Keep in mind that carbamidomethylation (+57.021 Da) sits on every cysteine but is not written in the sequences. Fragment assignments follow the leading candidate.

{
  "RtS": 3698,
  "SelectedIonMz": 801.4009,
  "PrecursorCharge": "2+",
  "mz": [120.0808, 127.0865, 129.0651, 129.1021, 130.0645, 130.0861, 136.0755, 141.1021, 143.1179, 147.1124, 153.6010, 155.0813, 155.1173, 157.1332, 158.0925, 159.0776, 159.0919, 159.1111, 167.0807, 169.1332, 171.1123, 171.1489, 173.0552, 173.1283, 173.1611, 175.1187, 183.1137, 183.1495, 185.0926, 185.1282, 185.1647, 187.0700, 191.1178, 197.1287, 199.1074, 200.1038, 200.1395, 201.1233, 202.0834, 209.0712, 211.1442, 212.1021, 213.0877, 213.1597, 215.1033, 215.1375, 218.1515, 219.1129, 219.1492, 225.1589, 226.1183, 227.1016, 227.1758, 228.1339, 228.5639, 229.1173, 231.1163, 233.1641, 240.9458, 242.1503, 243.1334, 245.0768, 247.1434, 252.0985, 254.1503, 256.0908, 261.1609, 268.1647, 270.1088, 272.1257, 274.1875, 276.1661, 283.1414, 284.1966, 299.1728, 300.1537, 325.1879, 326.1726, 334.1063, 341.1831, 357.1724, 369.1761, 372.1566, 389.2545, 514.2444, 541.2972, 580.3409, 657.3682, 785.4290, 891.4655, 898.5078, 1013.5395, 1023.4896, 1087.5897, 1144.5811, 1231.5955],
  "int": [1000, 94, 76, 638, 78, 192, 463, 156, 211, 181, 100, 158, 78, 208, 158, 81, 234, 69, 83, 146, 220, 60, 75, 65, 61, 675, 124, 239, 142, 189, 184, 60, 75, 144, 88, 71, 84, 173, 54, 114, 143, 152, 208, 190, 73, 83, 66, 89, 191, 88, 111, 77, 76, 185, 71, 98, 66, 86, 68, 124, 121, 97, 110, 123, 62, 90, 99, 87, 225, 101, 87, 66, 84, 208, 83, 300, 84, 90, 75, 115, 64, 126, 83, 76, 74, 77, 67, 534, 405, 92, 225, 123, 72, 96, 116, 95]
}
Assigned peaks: 157.1332: a2, 158.0925: y1-NH3, 175.1187: y1, 185.1282: b2, 226.1183: internal GAP, 242.1503: internal LGA, 283.1414: internal GAPG, 300.1537: b3, 334.1063: internal SMD, 657.3682: y6, 785.4290: y8, 898.5078: y9, 1013.5395: y10, 1144.5811: y11, 1231.5955: y12
Putative IDs:
* LADASMDLGAPGSQLR | 99%
PTMs: none; Molecular formula: C66H112N20O24S; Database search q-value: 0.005; Order taken from the database: L1-A2, G9-A10, P11-L15

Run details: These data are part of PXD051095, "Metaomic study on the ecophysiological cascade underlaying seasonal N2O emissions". Long-term metaproteomics, resolved with metagenomes, was combined with ex situ kinetic tests to study the ecophysiology of a nitrous oxide (N2O)-emitting wastewater treatment plant community across seasons. The aim was to find the environmental and operational triggers of nitrification imbalance that lead to N2O emissions. Runs are activated sludge biomass samples collected over time. The digesting enzyme was trypsin. The fragmentation method was HCD, and the measurements were made on Q Exactive Plus.